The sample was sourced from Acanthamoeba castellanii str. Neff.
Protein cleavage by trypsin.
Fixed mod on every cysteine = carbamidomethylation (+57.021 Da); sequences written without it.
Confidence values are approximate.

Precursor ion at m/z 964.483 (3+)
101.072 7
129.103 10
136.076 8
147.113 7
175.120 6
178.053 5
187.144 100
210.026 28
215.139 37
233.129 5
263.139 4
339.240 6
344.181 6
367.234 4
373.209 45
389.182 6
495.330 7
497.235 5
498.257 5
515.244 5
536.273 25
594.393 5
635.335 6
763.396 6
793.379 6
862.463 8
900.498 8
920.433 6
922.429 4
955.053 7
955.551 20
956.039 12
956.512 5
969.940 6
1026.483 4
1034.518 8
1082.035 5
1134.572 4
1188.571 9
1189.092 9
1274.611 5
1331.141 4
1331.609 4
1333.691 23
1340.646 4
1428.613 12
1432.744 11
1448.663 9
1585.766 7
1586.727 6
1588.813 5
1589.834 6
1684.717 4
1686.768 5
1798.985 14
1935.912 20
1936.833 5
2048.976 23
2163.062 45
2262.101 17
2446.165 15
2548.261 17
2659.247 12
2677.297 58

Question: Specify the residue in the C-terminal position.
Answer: It is lysine (K).

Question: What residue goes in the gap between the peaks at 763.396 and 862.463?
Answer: Observed difference: 99.067. Matching residue: valine (V). Residue mass: 99.068.

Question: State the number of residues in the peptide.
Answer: 26 residues.

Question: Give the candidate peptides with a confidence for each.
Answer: TIETANVIISTYHDDALGDVQVYPEK
Confidence: 99%

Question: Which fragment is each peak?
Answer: y1 = 147.113, y3 = 373.209, y4 = 536.273, y5 = 635.335, y6 = 763.396, y7 = 862.463, y9 = 1034.518, y13 = 1448.663, y14 = 1585.766, y14++ = 793.379, y19 = 2163.062, y19++ = 1082.035, y20 = 2262.101, y21++ = 1188.571, y23 = 2548.261, y23++ = 1274.611, y24 = 2677.297, b2 = 215.139, b3 = 344.181, b9 = 955.551, y1-H2O = 129.103, y24-H2O = 2659.247, b5-H2O = 498.257, a2 = 187.144, internal-VY = 263.139, Q immonium = 101.072, Y immonium = 136.076

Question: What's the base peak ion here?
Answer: The ion at m/z 187.144 is a2, corresponding to the first 2 residues (TI), charge 1+, minus CO.